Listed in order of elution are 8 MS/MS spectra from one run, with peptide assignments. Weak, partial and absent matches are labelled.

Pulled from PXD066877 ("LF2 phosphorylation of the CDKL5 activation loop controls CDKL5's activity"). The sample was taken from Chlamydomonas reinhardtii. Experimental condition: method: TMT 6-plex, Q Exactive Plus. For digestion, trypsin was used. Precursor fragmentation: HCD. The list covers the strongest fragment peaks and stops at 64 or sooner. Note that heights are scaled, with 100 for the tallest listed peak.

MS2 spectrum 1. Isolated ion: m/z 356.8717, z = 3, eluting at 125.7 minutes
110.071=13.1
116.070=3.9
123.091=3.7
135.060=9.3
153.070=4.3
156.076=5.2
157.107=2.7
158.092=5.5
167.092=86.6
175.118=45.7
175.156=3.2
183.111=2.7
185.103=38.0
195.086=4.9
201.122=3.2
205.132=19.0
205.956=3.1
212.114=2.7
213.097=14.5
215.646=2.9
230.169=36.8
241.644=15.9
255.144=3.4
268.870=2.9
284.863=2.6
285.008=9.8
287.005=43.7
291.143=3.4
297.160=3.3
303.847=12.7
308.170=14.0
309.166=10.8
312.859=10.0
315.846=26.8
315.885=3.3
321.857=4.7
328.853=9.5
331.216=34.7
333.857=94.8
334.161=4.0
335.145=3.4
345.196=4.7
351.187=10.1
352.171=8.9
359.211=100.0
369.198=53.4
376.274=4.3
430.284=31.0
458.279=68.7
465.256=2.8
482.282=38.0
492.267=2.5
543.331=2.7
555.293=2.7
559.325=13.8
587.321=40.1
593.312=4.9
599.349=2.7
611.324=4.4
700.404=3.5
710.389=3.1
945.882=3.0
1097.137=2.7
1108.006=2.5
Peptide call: (+229.16)-DLELHGR (0.80)
Annotated peaks:
110.071=13.1 (H immonium)
116.070=3.9 (n/a)
123.091=3.7 (n/a)
135.060=9.3 (n/a)
153.070=4.3 (n/a)
156.076=5.2 (n/a)
157.107=2.7 (y1-H2O)
158.092=5.5 (y1-NH3)
167.092=86.6 (n/a)
175.118=45.7 (y1)
175.156=3.2 (n/a)
183.111=2.7 (n/a)
185.103=38.0 (y3++)
195.086=4.9 (n/a)
201.122=3.2 (n/a)
205.132=19.0 (n/a)
205.956=3.1 (n/a)
212.114=2.7 (n/a)
213.097=14.5 (n/a)
215.646=2.9 (n/a)
230.169=36.8 (whole tag)
241.644=15.9 (y4++)
255.144=3.4 (n/a)
268.870=2.9 (n/a)
284.863=2.6 (n/a)
285.008=9.8 (n/a)
287.005=43.7 (n/a)
291.143=3.4 (n/a)
297.160=3.3 (y5-H2O++)
303.847=12.7 (n/a)
308.170=14.0 (int(LHG))
309.166=10.8 (n/a)
312.859=10.0 (n/a)
315.846=26.8 (n/a)
315.885=3.3 (n/a)
321.857=4.7 (n/a)
328.853=9.5 (n/a)
331.216=34.7 (n/a)
333.857=94.8 (n/a)
334.161=4.0 (n/a)
335.145=3.4 (n/a)
345.196=4.7 (b1)
351.187=10.1 (y3-H2O)
352.171=8.9 (y3-NH3)
359.211=100.0 (n/a)
369.198=53.4 (y3)
376.274=4.3 (n/a)
430.284=31.0 (a2)
458.279=68.7 (b2)
465.256=2.8 (y4-NH3)
482.282=38.0 (y4)
492.267=2.5 (n/a)
543.331=2.7 (n/a)
555.293=2.7 (n/a)
559.325=13.8 (a3)
587.321=40.1 (b3)
593.312=4.9 (y5-H2O)
599.349=2.7 (n/a)
611.324=4.4 (y5)
700.404=3.5 (b4)
710.389=3.1 (n/a)
945.882=3.0 (n/a)
1097.137=2.7 (n/a)
1108.006=2.5 (n/a)

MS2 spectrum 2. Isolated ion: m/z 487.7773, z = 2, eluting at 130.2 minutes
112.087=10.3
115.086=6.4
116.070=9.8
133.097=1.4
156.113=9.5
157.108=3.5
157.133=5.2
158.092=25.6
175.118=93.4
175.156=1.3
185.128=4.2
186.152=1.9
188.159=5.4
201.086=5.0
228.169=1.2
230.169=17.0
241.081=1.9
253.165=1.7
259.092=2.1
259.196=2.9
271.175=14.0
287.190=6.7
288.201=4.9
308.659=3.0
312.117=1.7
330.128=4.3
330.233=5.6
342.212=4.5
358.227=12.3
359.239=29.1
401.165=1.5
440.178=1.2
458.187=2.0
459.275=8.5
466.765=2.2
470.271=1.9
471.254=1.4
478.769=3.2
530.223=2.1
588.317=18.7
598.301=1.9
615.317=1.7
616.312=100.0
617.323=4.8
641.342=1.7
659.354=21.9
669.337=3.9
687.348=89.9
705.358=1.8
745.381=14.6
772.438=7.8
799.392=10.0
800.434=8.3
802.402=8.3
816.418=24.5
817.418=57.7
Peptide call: (+229.16)-GAEEALR (0.60)
Annotated peaks:
112.087=10.3 (R-NH3 immonium)
115.086=6.4 (n/a)
116.070=9.8 (n/a)
133.097=1.4 (n/a)
156.113=9.5 (n/a)
157.108=3.5 (y1-H2O)
157.133=5.2 (int(AL-CO))
158.092=25.6 (y1-NH3)
175.118=93.4 (y1)
175.156=1.3 (n/a)
185.128=4.2 (int(AL))
186.152=1.9 (n/a)
188.159=5.4 (n/a)
201.086=5.0 (int(AE))
228.169=1.2 (n/a)
230.169=17.0 (whole tag)
241.081=1.9 (int(EE-H2O))
253.165=1.7 (n/a)
259.092=2.1 (int(EE))
259.196=2.9 (a1)
271.175=14.0 (y2-NH3)
287.190=6.7 (b1)
288.201=4.9 (y2)
308.659=3.0 (n/a)
312.117=1.7 (int(AEE-H2O))
330.128=4.3 (int(AEE))
330.233=5.6 (a2)
342.212=4.5 (y3-NH3)
358.227=12.3 (b2)
359.239=29.1 (y3)
401.165=1.5 (int(AEEA))
440.178=1.2 (n/a)
458.187=2.0 (n/a)
459.275=8.5 (a3)
466.765=2.2 (n/a)
470.271=1.9 (y4-H2O)
471.254=1.4 (y4-NH3)
478.769=3.2 (p-H2O++)
530.223=2.1 (n/a)
588.317=18.7 (a4)
598.301=1.9 (b4-H2O)
615.317=1.7 (n/a)
616.312=100.0 (b4)
617.323=4.8 (y5)
641.342=1.7 (n/a)
659.354=21.9 (a5)
669.337=3.9 (b5-H2O)
687.348=89.9 (b5)
705.358=1.8 (n/a)
745.381=14.6 (n/a)
772.438=7.8 (a6)
799.392=10.0 (n/a)
800.434=8.3 (b6)
802.402=8.3 (n/a)
816.418=24.5 (n/a)
817.418=57.7 (n/a)

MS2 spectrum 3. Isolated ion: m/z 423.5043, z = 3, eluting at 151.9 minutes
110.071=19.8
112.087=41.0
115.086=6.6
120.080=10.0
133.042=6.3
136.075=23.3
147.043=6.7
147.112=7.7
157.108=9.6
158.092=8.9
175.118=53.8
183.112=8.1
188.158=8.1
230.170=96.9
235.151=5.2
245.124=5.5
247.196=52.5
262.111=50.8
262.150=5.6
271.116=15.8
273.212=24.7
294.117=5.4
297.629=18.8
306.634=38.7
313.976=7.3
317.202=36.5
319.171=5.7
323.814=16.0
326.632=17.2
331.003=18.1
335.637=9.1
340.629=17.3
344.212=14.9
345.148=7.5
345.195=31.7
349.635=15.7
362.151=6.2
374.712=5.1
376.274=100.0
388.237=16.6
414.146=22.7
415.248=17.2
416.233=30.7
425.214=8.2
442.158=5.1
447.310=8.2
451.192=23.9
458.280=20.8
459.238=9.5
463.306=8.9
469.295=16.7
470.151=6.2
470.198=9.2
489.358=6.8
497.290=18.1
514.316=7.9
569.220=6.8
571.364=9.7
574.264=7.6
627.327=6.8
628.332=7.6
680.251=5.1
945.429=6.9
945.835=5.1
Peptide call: no reliable match

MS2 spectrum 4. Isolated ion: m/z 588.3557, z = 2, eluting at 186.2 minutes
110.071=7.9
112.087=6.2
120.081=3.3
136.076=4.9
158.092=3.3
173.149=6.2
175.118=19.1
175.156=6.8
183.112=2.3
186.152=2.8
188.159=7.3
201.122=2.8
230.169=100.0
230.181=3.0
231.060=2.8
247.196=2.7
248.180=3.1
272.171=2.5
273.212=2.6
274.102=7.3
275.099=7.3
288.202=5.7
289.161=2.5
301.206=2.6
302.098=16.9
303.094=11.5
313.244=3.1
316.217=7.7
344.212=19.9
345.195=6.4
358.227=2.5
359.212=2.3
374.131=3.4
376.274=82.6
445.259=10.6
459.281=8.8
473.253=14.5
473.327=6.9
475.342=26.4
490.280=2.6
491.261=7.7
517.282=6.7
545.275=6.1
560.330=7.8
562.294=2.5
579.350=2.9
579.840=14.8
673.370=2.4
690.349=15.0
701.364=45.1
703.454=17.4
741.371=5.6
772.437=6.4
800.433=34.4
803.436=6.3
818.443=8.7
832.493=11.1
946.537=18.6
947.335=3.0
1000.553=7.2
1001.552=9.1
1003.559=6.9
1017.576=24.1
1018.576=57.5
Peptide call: unassigned

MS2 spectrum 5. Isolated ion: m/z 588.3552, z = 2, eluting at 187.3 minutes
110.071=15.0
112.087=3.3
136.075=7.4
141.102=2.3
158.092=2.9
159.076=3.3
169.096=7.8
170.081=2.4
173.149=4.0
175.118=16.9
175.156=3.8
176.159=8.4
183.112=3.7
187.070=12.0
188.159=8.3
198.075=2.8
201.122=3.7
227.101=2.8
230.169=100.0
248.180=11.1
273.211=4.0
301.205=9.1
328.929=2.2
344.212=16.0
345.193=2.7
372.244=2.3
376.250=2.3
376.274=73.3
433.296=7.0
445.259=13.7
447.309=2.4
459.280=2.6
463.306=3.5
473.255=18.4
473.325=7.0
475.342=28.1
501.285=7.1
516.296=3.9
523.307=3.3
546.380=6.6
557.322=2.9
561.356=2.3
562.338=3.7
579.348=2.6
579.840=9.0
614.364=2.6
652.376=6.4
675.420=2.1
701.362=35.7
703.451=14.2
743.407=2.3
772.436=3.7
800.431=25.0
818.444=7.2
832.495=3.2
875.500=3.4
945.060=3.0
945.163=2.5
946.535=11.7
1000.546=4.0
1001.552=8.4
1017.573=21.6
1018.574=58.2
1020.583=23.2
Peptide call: (+229.16)-AAELEGK(+229.16) (0.50) / (+229.16)-AAEEIGK(+229.16) (0.25)
More than one sequence is compatible with the scan.
Annotated peaks for the leading candidate:
110.071=15.0 (n/a)
112.087=3.3 (n/a)
136.075=7.4 (n/a)
141.102=2.3 (n/a)
158.092=2.9 (n/a)
159.076=3.3 (n/a)
169.096=7.8 (n/a)
170.081=2.4 (n/a)
173.149=4.0 (n/a)
175.118=16.9 (n/a)
175.156=3.8 (n/a)
176.159=8.4 (n/a)
183.112=3.7 (n/a)
187.070=12.0 (n/a)
188.159=8.3 (n/a)
198.075=2.8 (n/a)
201.122=3.7 (n/a)
227.101=2.8 (n/a)
230.169=100.0 (whole tag)
248.180=11.1 (n/a)
273.211=4.0 (a1)
301.205=9.1 (b1)
328.929=2.2 (n/a)
344.212=16.0 (n/a)
345.193=2.7 (n/a)
372.244=2.3 (b2)
376.250=2.3 (n/a)
376.274=73.3 (y1)
433.296=7.0 (y2)
445.259=13.7 (n/a)
447.309=2.4 (n/a)
459.280=2.6 (n/a)
463.306=3.5 (n/a)
473.255=18.4 (n/a)
473.325=7.0 (n/a)
475.342=28.1 (n/a)
501.285=7.1 (b3)
516.296=3.9 (n/a)
523.307=3.3 (n/a)
546.380=6.6 (n/a)
557.322=2.9 (n/a)
561.356=2.3 (n/a)
562.338=3.7 (y3)
579.348=2.6 (p-H2O++)
579.840=9.0 (p-NH3++)
614.364=2.6 (b4)
652.376=6.4 (n/a)
675.420=2.1 (y4)
701.362=35.7 (n/a)
703.451=14.2 (n/a)
743.407=2.3 (b5)
772.436=3.7 (a6)
800.431=25.0 (b6)
818.444=7.2 (n/a)
832.495=3.2 (n/a)
875.500=3.4 (y6)
945.060=3.0 (n/a)
945.163=2.5 (n/a)
946.535=11.7 (n/a)
1000.546=4.0 (n/a)
1001.552=8.4 (n/a)
1017.573=21.6 (n/a)
1018.574=58.2 (n/a)
1020.583=23.2 (n/a)

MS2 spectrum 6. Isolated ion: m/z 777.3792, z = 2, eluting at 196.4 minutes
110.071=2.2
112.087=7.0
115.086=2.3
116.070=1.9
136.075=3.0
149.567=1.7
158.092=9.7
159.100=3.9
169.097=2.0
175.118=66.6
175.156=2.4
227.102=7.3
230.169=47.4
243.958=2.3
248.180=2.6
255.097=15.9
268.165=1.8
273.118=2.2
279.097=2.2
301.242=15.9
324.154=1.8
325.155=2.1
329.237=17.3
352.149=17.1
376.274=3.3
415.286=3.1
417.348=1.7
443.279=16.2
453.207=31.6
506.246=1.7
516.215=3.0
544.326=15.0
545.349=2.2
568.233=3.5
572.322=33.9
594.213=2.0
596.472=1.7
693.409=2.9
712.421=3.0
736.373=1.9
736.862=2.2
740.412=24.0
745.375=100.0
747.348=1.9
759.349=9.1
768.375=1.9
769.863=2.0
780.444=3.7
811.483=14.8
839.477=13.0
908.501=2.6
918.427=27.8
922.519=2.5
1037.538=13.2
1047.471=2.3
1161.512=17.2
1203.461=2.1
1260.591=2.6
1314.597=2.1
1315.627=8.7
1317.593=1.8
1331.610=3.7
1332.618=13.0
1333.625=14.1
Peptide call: (+229.16)-VNEPAVM(+15.99)DYDR (0.80)
Annotated peaks:
110.071=2.2 (n/a)
112.087=7.0 (R-NH3 immonium)
115.086=2.3 (n/a)
116.070=1.9 (n/a)
136.075=3.0 (Y immonium)
149.567=1.7 (n/a)
158.092=9.7 (y1-NH3)
159.100=3.9 (n/a)
169.097=2.0 (n/a)
175.118=66.6 (y1)
175.156=2.4 (n/a)
227.102=7.3 (n/a)
230.169=47.4 (whole tag)
243.958=2.3 (n/a)
248.180=2.6 (n/a)
255.097=15.9 (n/a)
268.165=1.8 (int(PAV))
273.118=2.2 (y2-NH3)
279.097=2.2 (n/a)
301.242=15.9 (a1)
324.154=1.8 (n/a)
325.155=2.1 (n/a)
329.237=17.3 (b1)
352.149=17.1 (n/a)
376.274=3.3 (n/a)
415.286=3.1 (a2)
417.348=1.7 (n/a)
443.279=16.2 (b2)
453.207=31.6 (y3)
506.246=1.7 (n/a)
516.215=3.0 (n/a)
544.326=15.0 (a3)
545.349=2.2 (n/a)
568.233=3.5 (y4)
572.322=33.9 (b3)
594.213=2.0 (n/a)
596.472=1.7 (n/a)
693.409=2.9 (n/a)
712.421=3.0 (n/a)
736.373=1.9 (n/a)
736.862=2.2 (n/a)
740.412=24.0 (b5)
745.375=100.0 (p-CH4SO++)
747.348=1.9 (n/a)
759.349=9.1 (n/a)
768.375=1.9 (p-H2O++)
769.863=2.0 (n/a)
780.444=3.7 (n/a)
811.483=14.8 (a6)
839.477=13.0 (b6)
908.501=2.6 (n/a)
918.427=27.8 (y8-CH4SO)
922.519=2.5 (b7-CH4SO)
1037.538=13.2 (b8-CH4SO)
1047.471=2.3 (y9-CH4SO)
1161.512=17.2 (y10-CH4SO)
1203.461=2.1 (n/a)
1260.591=2.6 (n/a)
1314.597=2.1 (n/a)
1315.627=8.7 (b10-CH4SO)
1317.593=1.8 (n/a)
1331.610=3.7 (n/a)
1332.618=13.0 (n/a)
1333.625=14.1 (n/a)

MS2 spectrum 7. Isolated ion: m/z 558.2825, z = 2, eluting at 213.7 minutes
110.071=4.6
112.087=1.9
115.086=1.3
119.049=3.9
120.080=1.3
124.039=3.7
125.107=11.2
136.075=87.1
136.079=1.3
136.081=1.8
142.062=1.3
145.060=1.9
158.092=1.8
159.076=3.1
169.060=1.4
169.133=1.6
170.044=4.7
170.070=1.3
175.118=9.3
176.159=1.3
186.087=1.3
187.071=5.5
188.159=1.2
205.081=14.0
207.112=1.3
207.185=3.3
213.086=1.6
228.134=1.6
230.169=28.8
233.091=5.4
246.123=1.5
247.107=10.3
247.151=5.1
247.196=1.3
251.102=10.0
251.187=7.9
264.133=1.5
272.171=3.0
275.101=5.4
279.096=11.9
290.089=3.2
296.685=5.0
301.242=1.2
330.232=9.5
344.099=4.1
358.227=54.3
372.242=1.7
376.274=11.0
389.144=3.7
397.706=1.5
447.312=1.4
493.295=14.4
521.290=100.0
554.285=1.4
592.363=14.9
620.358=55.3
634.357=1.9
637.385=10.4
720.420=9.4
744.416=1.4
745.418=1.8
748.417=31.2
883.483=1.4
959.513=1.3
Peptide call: unassigned

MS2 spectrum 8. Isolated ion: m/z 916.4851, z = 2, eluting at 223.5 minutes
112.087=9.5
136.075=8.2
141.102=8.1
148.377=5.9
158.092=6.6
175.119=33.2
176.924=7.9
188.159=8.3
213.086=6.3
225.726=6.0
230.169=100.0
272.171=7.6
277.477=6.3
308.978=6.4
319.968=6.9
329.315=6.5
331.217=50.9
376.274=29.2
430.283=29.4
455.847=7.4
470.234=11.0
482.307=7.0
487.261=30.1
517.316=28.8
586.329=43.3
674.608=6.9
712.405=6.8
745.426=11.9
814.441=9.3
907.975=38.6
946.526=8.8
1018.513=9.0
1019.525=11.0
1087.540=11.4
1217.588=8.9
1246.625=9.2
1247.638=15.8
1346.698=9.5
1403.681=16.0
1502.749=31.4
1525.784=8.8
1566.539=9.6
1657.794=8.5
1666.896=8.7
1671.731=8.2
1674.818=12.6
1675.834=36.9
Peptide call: (+229.16)-TVSVEGSEVEVPAGSR (0.95)
Mods: a TMT 6/10/11-plex tag on the N-terminus
Calculated mass: 1830.9526 Da
Intensity explained: 58%
Source protein: peptidylprolyl isomerase (CHLRE_09g398067v5, A0A2K3DES1)
Annotated peaks:
112.087=9.5 (R-NH3 immonium)
136.075=8.2 (n/a)
141.102=8.1 (n/a)
148.377=5.9 (n/a)
158.092=6.6 (y1-NH3)
175.119=33.2 (y1)
176.924=7.9 (n/a)
188.159=8.3 (n/a)
213.086=6.3 (n/a)
225.726=6.0 (n/a)
230.169=100.0 (whole tag)
272.171=7.6 (n/a)
277.477=6.3 (n/a)
308.978=6.4 (n/a)
319.968=6.9 (n/a)
329.315=6.5 (n/a)
331.217=50.9 (b1)
376.274=29.2 (n/a)
430.283=29.4 (b2)
455.847=7.4 (n/a)
470.234=11.0 (y5-NH3)
482.307=7.0 (n/a)
487.261=30.1 (y5)
517.316=28.8 (b3)
586.329=43.3 (y6)
674.608=6.9 (n/a)
712.405=6.8 (n/a)
745.426=11.9 (b5)
814.441=9.3 (y8)
907.975=38.6 (p-NH3++)
946.526=8.8 (n/a)
1018.513=9.0 (b8)
1019.525=11.0 (b8 M+1)
1087.540=11.4 (y11)
1217.588=8.9 (n/a)
1246.625=9.2 (b10)
1247.638=15.8 (n/a)
1346.698=9.5 (n/a)
1403.681=16.0 (n/a)
1502.749=31.4 (n/a)
1525.784=8.8 (n/a)
1566.539=9.6 (n/a)
1657.794=8.5 (n/a)
1666.896=8.7 (n/a)
1671.731=8.2 (n/a)
1674.818=12.6 (n/a)
1675.834=36.9 (n/a)